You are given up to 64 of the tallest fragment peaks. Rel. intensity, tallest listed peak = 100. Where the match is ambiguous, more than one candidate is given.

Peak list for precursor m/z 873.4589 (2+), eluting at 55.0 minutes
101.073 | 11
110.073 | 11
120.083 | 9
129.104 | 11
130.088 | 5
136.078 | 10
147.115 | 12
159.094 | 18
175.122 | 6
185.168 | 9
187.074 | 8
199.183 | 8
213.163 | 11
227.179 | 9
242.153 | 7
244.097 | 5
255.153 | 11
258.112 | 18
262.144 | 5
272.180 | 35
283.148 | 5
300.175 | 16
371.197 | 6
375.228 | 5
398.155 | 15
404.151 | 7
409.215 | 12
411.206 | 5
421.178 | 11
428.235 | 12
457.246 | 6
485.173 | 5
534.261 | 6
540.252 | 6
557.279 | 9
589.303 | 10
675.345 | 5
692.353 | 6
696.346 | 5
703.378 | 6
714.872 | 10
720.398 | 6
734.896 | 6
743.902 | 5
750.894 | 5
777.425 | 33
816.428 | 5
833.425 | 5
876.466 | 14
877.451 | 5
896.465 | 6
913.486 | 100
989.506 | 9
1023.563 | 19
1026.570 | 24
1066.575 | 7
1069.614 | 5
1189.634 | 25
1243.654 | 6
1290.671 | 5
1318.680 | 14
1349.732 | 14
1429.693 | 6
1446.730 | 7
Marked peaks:
* 101.073 = imm Q
* 129.104 = y1-H2O
* 130.088 = y1-NH3
* 136.078 = imm Y
* 147.115 = y1
* 159.094 = imm W
* 242.153 = internal LQ
* 258.112 = internal QE
* 272.180 = a2
* 300.175 = b2
* 371.197 = internal LQE
* 411.206 = b3-NH3
* 421.178 = internal QEY
* 428.235 = b3
* 457.246 = y8^2+
* 534.261 = internal LQEY
* 540.252 = b4-NH3
* 557.279 = b4
* 589.303 = y5
* 714.872 = y12-H2O^2+
* 816.428 = y7
* 833.425 = b6
* 896.465 = y8-NH3
* 913.486 = y8
* 1026.570 = y9
* 1189.634 = y10
* 1318.680 = y11
* 1446.730 = y12
Putative peptide: WLQEYLPNLNQEAK (99%)
Modified residues: none; Molecular formula: C80H120N20O24; Mass error: +14.2 ppm; Backbone bonds with an ion: 8 of 13; Precursor neutral mass: 1744.903 Da

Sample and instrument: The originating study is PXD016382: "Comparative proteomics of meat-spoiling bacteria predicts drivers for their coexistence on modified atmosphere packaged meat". Recorded for this sample: material: bacterial cells; medium: meat simulation medium; time: exponential growth phase. Protein cleavage by trypsin. Tandem mass spectra were obtained on Q Exactive HF-X by means of HCD fragmentation.